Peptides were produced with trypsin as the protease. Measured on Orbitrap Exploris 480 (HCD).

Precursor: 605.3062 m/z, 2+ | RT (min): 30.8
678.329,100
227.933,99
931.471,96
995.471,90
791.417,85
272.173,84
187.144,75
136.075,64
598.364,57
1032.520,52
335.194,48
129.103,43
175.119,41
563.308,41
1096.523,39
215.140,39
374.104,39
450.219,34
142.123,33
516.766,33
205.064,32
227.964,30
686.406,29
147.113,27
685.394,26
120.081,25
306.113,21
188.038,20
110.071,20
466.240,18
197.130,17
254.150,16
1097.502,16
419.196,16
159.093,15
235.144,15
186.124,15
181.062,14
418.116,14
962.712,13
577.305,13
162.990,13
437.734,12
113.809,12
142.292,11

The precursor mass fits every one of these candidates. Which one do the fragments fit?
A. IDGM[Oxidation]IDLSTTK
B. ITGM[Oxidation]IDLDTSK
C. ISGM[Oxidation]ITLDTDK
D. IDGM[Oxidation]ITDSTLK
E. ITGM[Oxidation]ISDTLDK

Result: B, ITGM[Oxidation]IDLDTSK.

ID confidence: 99%
Assignments:
y1-H2O: 129.103
y1: 147.113
a2: 187.144
b2-H2O: 197.130
b2: 215.140
b3-H2O: 254.150
internal-TGM[Oxidation]: 306.113
y3: 335.194
b4: 419.196
y4: 450.219
y5: 563.308
y6: 678.329
y7: 791.417
y9-CH4SO: 931.471
y9: 995.471
y10-CH4SO: 1032.520
y10: 1096.523